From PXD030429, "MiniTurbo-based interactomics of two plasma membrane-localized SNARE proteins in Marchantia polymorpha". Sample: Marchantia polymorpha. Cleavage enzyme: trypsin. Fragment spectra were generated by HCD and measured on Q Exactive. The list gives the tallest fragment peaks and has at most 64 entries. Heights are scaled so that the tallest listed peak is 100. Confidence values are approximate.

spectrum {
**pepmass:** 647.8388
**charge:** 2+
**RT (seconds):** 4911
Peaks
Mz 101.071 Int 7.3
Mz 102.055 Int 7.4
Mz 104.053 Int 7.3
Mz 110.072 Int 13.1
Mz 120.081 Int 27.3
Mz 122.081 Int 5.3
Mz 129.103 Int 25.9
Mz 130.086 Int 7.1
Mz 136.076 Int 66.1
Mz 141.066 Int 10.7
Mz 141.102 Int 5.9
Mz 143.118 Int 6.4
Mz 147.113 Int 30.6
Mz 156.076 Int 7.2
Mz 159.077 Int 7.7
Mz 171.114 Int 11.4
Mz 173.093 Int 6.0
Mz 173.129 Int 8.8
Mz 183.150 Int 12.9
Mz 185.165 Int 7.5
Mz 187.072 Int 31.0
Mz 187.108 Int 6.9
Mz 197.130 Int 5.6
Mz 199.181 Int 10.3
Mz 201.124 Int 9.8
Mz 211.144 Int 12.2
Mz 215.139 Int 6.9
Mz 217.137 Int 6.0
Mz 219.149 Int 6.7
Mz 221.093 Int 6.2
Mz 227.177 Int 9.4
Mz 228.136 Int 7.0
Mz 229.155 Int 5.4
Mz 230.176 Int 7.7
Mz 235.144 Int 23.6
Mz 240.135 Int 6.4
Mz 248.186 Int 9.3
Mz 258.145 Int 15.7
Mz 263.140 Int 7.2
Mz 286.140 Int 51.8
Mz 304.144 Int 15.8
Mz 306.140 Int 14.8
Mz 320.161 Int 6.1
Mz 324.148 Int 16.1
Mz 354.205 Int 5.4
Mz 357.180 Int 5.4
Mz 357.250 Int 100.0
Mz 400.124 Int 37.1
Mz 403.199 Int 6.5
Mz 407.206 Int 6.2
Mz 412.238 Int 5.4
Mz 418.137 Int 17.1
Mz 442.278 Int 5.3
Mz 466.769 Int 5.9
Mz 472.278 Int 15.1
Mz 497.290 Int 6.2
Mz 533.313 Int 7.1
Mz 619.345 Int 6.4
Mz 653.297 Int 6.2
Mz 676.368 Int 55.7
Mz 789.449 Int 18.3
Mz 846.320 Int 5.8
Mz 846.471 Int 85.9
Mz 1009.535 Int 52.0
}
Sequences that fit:
1. ADVYGLGFDPLK (confidence 99%)
Mods: none | Chemical formula: C61H91N13O18 | Mass error: +2.0 ppm | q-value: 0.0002 | Precursor neutral mass: 1293.663 Da | Order not fixed by the main ion series: A1-D2, P10-L11
Fragment assignments: {"y3": 357.25, "y8": 846.47, "immonium Y": 136.08, "y6": 676.37, "y9": 1009.54, "b3": 286.14, "b2": 187.07, "y1": 147.11, "immonium F": 120.08, "y1-H2O": 129.10, "internal-VY-CO": 235.14, "y7": 789.45, "a3": 258.15, "y4": 472.28, "internal-PL-CO": 183.15, "internal-PL": 211.14, "internal-GL": 171.11, "a2": 159.08, "internal-VY": 263.14, "y1-NH3": 130.09, "internal-GLG": 228.14, "internal-GL-CO": 143.12, "y5": 619.35, "internal-YG": 221.09, "internal-VYG": 320.16}